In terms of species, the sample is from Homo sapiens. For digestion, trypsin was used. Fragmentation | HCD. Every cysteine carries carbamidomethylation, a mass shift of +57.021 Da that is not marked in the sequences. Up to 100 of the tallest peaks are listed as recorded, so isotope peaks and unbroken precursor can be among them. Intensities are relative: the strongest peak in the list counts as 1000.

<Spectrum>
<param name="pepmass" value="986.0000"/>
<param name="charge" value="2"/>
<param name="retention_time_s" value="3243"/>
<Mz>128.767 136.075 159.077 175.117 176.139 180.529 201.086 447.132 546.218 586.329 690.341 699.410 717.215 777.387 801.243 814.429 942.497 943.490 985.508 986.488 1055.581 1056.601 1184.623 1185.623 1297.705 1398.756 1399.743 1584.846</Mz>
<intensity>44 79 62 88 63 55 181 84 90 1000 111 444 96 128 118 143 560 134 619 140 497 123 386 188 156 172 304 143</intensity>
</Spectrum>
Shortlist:
  AEGQWTLEIQDLPSQVR isolated at M+1 (prob. 90%)
Chemical formula: C86H136N24O29 | Intensity explained: 61% | Protein match: Proprotein convertase subtilisin/kexin type 6 (PCSK6, P29122) | Residues: 598-614 | Species: Homo sapiens | Observed mass: 1969.985 Da (M+1 peak) | Residues the ladder does not order: A1-E2, G3-Q4, Q10-D11, P13-V16
Assignments: y(1) 175.117 | b(2) 201.086 | y(5) 586.329 | y(6) 699.410 | y(8) 942.497 | y(9) 1055.581 | y(10) 1184.623 | y(10) iso1 1185.623 | y(11) 1297.705 | y(12) 1398.756 | y(13) 1584.846